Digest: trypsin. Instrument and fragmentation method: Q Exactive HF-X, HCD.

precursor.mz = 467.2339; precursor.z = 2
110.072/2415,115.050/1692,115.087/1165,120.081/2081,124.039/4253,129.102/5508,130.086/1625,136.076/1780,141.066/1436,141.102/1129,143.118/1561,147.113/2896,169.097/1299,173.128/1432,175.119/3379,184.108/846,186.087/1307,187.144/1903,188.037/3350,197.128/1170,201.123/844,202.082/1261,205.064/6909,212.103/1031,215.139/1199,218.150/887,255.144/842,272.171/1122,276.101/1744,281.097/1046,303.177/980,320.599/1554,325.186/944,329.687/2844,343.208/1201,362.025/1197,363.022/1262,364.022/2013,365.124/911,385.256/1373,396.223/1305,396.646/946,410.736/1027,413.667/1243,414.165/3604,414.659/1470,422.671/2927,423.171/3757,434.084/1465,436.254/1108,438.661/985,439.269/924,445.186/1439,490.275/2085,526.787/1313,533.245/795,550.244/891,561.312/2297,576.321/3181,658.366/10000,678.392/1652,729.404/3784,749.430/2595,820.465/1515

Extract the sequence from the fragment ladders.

For precursor m/z 467.2339 and charge 2+: neutral mass 932.453 Da.

The y ladder begins at 19.018 (water plus a proton) and is read from the C-terminus:
y1 175.119: +156.101 = R
y2 272.171: +97.052 = P
y3 343.208: +71.037 = A
y4 490.275: +147.067 = F
y5 561.312: +71.037 = A
y6 658.366: +97.054 = P
y7 729.404: +71.038 = A
Remaining mass between the last y ion and MH+: 204.06 = a gap that could be G + M(+15.99)

In the b series, reading runs from the N-terminus and begins at a proton (1.007):
b2 205.064: +204.057 = a gap that could be G + M(+15.99)
b3 276.101: +71.037 = A

Putting the steps together: {204.057}APAFAPR. This is not a full sequence.

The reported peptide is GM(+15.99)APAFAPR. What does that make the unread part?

204.057: GM(+15.99), 204.057 by calculation
Its calculated mass is 932.454 Da, and the precursor gives 932.453.

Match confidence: 99%
Fragment annotation: 658.366 [y6]; 205.064 [b2]; 729.404 [y7]; 175.119 [y1]; 329.687 [y6^2+]; 561.312 [y5]; 490.275 [y4]; 120.081 [Imm-F]; 276.101 [b3]; 141.066 [b2-64]; 343.208 [y3]; 272.171 [y2]; 212.103 [b3-64]; 255.144 [y2-17]